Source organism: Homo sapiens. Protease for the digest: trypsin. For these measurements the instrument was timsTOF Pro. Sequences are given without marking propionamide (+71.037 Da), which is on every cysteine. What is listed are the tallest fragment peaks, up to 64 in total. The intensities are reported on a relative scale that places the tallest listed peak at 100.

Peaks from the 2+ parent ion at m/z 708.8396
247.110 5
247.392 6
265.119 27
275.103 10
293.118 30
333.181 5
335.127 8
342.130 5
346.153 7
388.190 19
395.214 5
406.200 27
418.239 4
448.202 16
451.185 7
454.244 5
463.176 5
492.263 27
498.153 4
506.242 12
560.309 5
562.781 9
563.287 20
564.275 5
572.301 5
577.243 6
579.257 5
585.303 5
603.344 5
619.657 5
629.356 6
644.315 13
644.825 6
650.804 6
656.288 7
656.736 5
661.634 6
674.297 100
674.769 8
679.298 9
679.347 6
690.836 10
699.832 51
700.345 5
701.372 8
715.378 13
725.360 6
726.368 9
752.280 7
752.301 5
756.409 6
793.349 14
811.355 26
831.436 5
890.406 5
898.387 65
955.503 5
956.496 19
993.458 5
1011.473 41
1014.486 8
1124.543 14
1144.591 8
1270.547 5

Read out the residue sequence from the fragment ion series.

Precursor (2+) at m/z 708.8396: neutral mass 1415.665 Da.

y-ion ladder, read starting at the C-terminus, from H2O plus a proton (19.018):
y 333.181: +314.163 = a mass that would fit K + W
y 448.202: +115.021 = D
y 577.243: +129.041 = E
y 674.297: +97.054 = P
y 811.355: +137.058 = H
y 898.387: +87.032 = S
y 1011.473: +113.086 = L/I
y 1124.543: +113.070 = L/I
From the last y ion to the intact peptide (MH+): 292.13 = a gap, not read here

The b-ion series, read from the N-terminus, with a start of 1.007 (one proton):
b2 293.118: +292.111 = a mass that would fit E + Y
b3 406.200: +113.082 = L/I
b 1270.547: +864.347 = a gap, not read here
Difference between MH+ less water and the last b ion: 128.11 = K

Given the precursor mass, the b ion at 1270.547 and the y ion at 333.181 break bonds that are 186.05 apart: a mass that would fit A + D, or E + G

That gives {292.111}LLSHPED{186.05}K; these steps do not settle the rest. I and L are not distinguished.

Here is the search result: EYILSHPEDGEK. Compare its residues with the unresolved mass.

Gap 292.111 -> EY (292.106)
Gap 186.05 -> GE (186.064)
Its calculated mass is 1415.657 Da, and the precursor gives 1415.665.

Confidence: secure
Labelled peaks: {"a2": 265.12, "b2-H2O": 275.10, "b2": 293.12, "y3": 333.18, "internal PED": 342.13, "b3-H2O": 388.19, "b3": 406.20, "y4": 448.20, "y9++": 506.24, "y10++": 562.78, "y5": 577.24, "y11++": 644.32, "y6-H2O": 656.29, "y6": 674.30, "precursor-H2O++": 699.83, "b6-H2O": 725.36, "y7-H2O": 793.35, "y7": 811.36, "y8": 898.39, "y9-H2O": 993.46, "y9": 1011.47, "y10": 1124.54, "b11": 1270.55}